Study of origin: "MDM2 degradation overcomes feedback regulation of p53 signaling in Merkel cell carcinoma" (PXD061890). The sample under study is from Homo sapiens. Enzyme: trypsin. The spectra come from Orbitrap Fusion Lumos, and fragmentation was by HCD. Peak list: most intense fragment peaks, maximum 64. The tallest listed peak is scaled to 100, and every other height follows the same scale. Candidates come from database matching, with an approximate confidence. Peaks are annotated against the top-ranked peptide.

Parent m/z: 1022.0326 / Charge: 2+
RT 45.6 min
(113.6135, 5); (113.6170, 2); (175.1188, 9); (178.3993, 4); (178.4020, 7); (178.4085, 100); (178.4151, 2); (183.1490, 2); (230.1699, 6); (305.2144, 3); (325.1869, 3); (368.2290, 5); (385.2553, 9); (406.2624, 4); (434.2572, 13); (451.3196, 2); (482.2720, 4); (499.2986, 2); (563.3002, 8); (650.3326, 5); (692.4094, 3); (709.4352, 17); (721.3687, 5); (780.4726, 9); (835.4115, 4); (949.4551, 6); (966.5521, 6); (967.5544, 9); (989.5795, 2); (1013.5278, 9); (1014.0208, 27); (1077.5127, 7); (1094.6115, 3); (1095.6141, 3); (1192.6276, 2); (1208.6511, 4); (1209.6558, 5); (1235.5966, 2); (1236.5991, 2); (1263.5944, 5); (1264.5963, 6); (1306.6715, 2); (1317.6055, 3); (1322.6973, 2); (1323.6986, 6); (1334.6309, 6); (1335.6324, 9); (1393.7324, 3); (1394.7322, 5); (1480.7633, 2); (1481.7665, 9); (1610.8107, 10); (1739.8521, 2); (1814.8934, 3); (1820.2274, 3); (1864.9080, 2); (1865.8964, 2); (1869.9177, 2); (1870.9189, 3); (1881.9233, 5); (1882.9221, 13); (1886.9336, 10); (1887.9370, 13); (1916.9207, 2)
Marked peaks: 175.1188 -> y1; 305.2144 -> cleaved tag; 325.1869 -> int(PLN); 368.2290 -> y3-17; 385.2553 -> y3; 406.2624 -> a1; 434.2572 -> b1; 482.2720 -> y4-17; 499.2986 -> y4; 563.3002 -> b2; 650.3326 -> b3; 692.4094 -> y6-17; 709.4352 -> y6; 721.3687 -> b4; 780.4726 -> y7; 835.4115 -> b5; 949.4551 -> b6; 966.5521 -> y8; 1013.5278 -> parent-17^2+; 1077.5127 -> b7; 1094.6115 -> y9; 1095.6141 -> y9 13C; 1208.6511 -> y10; 1209.6558 -> y10 13C; 1235.5966 -> a8; 1236.5991 -> a8 13C; 1263.5944 -> b8; 1264.5963 -> b8 13C; 1317.6055 -> b9-17; 1322.6973 -> y11; 1334.6309 -> b9; 1335.6324 -> b9 13C; 1393.7324 -> y12; 1480.7633 -> y13
Proposed sequence: (+304.21)-EESANNQWAPLNPIR
Certainty: 0.99
Molecular formula: C83[13C]7H140N24[15N]2O28; Backbone bonds with an ion: 12 of 14; Protein match: Protein jagged-2 (JAG2, Q9Y219); Observed mass: 2042.051 Da; Residues the ladder does not order: P10-L11, P13-I14